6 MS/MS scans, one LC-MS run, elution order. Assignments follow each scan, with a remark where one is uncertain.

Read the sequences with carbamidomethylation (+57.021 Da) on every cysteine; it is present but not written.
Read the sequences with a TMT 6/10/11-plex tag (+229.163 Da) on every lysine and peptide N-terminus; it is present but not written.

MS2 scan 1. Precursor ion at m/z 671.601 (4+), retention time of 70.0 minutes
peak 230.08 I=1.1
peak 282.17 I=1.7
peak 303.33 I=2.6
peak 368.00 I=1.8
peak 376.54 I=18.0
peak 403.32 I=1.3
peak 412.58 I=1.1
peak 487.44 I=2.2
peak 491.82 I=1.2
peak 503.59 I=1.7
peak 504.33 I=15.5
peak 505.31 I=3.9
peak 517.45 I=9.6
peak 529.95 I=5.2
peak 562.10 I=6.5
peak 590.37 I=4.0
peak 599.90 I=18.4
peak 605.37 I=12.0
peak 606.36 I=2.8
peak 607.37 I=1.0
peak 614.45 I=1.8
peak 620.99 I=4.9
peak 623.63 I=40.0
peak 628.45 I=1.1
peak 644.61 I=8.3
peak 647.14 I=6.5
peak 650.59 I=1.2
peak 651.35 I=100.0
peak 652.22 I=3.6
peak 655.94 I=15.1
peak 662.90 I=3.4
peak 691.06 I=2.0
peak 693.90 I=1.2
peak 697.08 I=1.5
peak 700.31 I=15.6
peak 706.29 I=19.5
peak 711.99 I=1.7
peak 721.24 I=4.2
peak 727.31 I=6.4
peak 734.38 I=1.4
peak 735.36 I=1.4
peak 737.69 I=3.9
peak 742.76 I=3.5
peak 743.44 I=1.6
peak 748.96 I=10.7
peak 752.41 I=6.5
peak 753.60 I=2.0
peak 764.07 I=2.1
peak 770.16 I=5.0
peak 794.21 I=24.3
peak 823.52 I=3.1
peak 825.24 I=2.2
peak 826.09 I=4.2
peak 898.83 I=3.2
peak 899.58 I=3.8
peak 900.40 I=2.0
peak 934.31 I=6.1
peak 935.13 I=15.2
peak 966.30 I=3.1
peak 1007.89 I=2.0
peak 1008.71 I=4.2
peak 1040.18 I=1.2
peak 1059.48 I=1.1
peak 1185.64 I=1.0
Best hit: GDTFSCM(ox)VGHEALPLAFTQK (prob. 60%) / something unlisted (prob. 40%)
Peak labels: y3++ 303.33, y1 or y4++ 376.54, y2 504.33, y2 isotope 505.31, y7++ 517.45, y3 605.37, y3 isotope 606.36, y11++ 742.76, y4 752.41, y4 isotope 753.60, y5 823.52, b13++ 826.09

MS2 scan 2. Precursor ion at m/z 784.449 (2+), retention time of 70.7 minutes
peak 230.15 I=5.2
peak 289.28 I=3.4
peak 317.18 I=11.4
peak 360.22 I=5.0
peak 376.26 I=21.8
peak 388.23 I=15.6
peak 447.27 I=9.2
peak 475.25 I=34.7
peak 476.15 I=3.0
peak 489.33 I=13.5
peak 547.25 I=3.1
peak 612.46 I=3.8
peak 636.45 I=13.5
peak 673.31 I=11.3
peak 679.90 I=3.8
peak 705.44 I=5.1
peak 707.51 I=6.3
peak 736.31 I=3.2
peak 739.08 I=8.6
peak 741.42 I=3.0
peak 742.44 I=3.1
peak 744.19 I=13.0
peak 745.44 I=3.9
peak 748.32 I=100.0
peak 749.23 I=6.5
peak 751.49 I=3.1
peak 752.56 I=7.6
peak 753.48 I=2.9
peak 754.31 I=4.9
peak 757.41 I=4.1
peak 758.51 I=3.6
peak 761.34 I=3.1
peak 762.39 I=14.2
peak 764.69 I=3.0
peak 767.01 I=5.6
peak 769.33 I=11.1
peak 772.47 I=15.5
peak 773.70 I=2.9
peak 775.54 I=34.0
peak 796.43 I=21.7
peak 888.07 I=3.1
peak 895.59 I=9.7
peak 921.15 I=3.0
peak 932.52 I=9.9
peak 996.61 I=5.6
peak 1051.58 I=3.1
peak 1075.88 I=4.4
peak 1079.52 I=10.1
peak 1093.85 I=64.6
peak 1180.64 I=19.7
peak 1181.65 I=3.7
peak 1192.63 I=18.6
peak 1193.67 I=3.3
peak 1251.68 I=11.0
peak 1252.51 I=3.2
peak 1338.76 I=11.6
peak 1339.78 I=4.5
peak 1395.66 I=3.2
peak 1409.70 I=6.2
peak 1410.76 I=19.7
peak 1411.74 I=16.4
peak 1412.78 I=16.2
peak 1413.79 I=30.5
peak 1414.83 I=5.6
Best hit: SASPTVCFLK (prob. 99%)
Modified residues: only the fixed ones; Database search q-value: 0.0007; Stretches of unproven order: none
Peak labels: a1 289.28, b1 317.18, a2 360.22, y1 376.26, b2 388.23, a3 447.27, b3 475.25, b3 isotope 476.15, y2 489.33, y7++ 547.25, y3 636.45, b5 673.31, b6 772.47, parent-H2O++ 775.54, y4 796.43, y5 895.59, b7 932.52, y6 996.61, a8 1051.58, b8 1079.52, y7 1093.85, y8 1180.64, y8 isotope 1181.65, b9 1192.63, b9 isotope 1193.67, y9 1251.68, y9 isotope 1252.51

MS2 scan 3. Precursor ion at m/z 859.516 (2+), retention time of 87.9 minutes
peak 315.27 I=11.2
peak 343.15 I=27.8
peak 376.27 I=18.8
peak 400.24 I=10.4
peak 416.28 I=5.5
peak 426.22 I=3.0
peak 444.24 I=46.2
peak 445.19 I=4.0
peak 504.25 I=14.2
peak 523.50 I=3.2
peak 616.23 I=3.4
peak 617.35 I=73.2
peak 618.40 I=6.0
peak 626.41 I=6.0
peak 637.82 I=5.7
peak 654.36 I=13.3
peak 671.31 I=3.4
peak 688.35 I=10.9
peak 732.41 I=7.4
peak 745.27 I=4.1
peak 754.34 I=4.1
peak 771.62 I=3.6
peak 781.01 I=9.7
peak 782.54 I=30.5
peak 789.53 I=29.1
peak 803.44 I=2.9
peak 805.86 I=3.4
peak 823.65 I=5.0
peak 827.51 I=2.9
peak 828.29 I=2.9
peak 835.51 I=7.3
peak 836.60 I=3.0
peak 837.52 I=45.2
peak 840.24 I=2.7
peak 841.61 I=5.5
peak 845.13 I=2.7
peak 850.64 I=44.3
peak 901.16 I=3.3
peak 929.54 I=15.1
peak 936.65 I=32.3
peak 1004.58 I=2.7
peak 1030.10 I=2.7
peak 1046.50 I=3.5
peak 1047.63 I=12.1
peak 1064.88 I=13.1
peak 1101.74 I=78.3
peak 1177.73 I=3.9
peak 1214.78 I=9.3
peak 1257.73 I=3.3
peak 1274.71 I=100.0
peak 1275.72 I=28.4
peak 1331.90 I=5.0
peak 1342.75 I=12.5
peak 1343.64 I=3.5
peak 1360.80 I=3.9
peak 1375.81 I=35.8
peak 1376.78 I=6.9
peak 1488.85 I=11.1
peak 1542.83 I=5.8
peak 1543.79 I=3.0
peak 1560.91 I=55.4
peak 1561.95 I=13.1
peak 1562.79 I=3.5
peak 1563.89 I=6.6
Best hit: LTPLQFGN(deam)LQK (prob. 99%)
Modified residues: deamidation on N8; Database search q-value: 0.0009; Stretches of unproven order: none
Peak labels: a1 315.27, b1 343.15, y1 376.27, a2 416.28, b2-H2O 426.22, b2 444.24, b2 isotope 445.19, y2 504.25, b3-H2O 523.50, y3 617.35, y3 isotope 618.40, a4 626.41, y9++ 637.82, b4 654.36, y10++ 688.35, y4 732.41, b5 782.54, y5 789.53, parent-H2O++ 850.64, b6 929.54, y6 936.65, y7-H2O 1046.50, y7-NH3 1047.63, y7 1064.88, b8 1101.74, y8 1177.73, b9 1214.78, y9-NH3 1257.73, y9 1274.71, y9 isotope 1275.72, b10 1342.75, b10 isotope 1343.64, y10 1375.81, y10 isotope 1376.78

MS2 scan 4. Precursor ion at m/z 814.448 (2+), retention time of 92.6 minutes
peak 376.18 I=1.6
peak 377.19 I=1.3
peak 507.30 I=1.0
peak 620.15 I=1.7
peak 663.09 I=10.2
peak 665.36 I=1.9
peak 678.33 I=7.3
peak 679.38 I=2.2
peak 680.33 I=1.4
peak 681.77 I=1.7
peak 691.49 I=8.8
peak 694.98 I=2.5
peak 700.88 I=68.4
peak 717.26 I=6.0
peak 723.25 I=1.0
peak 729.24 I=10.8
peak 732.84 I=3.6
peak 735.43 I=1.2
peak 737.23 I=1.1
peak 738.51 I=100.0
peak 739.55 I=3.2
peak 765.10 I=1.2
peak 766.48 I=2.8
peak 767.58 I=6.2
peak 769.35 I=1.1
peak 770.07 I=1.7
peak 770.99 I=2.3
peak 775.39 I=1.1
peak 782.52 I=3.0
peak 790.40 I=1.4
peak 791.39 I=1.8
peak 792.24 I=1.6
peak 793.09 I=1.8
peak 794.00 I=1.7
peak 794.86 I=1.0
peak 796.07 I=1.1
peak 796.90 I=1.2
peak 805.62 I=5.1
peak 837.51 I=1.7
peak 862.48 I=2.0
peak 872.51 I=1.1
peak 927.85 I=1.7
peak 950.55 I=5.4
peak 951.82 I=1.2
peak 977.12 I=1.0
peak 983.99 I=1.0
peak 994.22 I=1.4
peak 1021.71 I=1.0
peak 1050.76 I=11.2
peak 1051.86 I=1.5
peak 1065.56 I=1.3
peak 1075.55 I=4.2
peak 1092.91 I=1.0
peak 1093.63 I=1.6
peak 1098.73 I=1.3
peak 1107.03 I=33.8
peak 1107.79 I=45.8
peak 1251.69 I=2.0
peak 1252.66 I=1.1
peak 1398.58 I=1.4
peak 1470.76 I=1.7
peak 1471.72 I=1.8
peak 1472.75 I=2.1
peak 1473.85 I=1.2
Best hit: FWDLATGTMK (prob. 90%)
Modified residues: only the fixed ones; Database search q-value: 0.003; Stretches of unproven order: W2-D3, L4-A5, T6-K10
Peak labels: b3 678.33, b3 isotope 679.38, y5 766.48, parent-H2O++ 805.62, b5 862.48, y7 950.55, y9 1251.69

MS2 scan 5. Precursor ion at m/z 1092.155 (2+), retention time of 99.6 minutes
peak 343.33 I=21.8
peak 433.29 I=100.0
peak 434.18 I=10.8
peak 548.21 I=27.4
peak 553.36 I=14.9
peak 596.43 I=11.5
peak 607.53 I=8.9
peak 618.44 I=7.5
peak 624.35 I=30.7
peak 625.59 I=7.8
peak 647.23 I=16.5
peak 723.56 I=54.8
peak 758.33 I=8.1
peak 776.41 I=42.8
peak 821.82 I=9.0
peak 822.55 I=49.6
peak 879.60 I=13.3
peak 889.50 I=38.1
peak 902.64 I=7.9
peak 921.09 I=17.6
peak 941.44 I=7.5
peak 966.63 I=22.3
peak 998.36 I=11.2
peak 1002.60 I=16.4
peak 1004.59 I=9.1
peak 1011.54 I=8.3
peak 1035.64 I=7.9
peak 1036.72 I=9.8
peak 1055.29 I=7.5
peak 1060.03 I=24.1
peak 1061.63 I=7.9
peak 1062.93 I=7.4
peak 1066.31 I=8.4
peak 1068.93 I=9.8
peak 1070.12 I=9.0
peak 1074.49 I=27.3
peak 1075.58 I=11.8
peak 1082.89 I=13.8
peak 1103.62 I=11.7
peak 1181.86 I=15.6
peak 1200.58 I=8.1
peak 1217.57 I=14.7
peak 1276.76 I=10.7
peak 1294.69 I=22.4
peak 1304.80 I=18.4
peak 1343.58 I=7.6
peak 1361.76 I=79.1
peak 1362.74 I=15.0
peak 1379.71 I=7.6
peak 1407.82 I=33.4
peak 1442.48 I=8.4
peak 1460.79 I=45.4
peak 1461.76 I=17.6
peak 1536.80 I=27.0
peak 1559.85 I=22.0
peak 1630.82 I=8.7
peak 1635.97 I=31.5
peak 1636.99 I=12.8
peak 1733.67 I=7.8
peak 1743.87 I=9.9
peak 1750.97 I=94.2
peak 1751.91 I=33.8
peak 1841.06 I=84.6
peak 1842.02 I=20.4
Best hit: LPLAVVGSNTIIEVN(deam)GK (prob. 99%)
Modified residues: deamidation on N15; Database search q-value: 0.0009; Stretches of unproven order: G16-K17
Peak labels: b1 343.33, y2 433.29, y2 isotope 434.18, y3 548.21, b3 553.36, a4 596.43, b4 624.35, y4 647.23, b5 723.56, y5-H2O 758.33, y5 776.41, b6 822.55, b7 879.60, y6 889.50, y16++ 921.09, b8 966.63, y7 1002.60, y8 1103.62, y9-NH3 1200.58, y9 1217.57, b11-H2O 1276.76, b11 1294.69, y10 1304.80, y11-H2O 1343.58, y11 1361.76, y11 isotope 1362.74, b12 1407.82, y12 1460.79, y12 isotope 1461.76, b13 1536.80, y13 1559.85, y14 1630.82, b14 1635.97, b14 isotope 1636.99, y15 1743.87, b15 1750.97, b15 isotope 1751.91, y16 1841.06, y16 isotope 1842.02

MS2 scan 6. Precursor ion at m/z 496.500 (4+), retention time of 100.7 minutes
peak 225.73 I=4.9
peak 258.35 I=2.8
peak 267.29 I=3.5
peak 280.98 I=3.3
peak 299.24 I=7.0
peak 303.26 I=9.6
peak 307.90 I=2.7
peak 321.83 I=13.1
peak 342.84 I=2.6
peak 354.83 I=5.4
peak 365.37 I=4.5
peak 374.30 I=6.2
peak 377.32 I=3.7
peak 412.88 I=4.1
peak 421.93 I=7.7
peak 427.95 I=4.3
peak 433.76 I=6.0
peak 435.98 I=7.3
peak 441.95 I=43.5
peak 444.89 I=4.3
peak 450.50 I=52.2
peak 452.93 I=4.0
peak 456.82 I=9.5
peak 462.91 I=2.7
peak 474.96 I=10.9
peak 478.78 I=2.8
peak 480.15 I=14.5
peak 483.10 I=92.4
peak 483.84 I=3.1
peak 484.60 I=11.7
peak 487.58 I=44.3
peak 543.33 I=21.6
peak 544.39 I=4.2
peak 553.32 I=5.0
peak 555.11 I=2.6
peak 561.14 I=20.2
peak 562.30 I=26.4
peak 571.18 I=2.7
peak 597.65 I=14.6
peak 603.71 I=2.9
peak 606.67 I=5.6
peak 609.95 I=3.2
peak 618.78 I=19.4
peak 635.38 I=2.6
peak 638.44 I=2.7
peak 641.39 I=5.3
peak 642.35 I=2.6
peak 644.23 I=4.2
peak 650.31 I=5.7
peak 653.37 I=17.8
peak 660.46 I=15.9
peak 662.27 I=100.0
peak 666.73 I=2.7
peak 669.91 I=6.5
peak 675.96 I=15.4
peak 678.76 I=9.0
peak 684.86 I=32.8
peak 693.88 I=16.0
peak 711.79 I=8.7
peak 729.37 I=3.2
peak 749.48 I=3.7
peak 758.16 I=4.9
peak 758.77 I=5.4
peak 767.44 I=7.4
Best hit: FPSVSLQEASSFFQR, carrying an aluminium ion in place of three protons (+23.958 Da) at an undetermined site (prob. 90%)
Peak labels: y2 303.26, b1 377.32, y3 450.50, b3-H2O 543.33, b3-H2O isotope 544.39, y9++ or b8-H2O++ 562.30, y10++ 618.78, y11-H2O++ 653.37, b4 660.46, y11++ 662.27, b11-H2O++ 684.86, b11++ 693.88, y12++ 711.79

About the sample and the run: Organism: Homo sapiens. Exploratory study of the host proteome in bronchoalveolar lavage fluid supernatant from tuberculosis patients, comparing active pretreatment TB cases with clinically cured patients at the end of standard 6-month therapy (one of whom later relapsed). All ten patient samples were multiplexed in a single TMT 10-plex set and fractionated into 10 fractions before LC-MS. Sample details: material: bronchoalveolar lavage fluid supernatant; mixed groups: active TB pretreatment and end of treatment in one TMT set; extract: albumin and IgG depleted, C18 StageTip fractionated peptides; fraction: fraction 8. Digestion of the proteins employed trypsin. Acquisition details: instrument Orbitrap Fusion Lumos, fragmentation CID. Low-resolution MS/MS; allow 0.5 m/z on fragment masses.